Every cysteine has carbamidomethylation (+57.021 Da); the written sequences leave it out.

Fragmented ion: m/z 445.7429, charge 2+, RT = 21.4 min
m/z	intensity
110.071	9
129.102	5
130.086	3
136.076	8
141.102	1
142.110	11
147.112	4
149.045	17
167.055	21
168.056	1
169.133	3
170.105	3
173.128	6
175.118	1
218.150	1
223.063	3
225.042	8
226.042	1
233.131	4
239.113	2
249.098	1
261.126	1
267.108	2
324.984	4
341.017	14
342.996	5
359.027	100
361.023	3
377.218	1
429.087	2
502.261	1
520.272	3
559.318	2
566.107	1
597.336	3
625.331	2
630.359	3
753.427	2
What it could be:
* M[Oxidation]LAGQNLK (65%)
Explained peaks:
ion	m/z
y1-H2O+	129.102
y1-NH3+	130.086
y1+	147.112
a2+	233.131
b2+	261.126
y5+	559.318
y6+	630.359

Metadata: The digest was prepared with trypsin. Fragmentation by HCD; spectra measured on Q Exactive HF.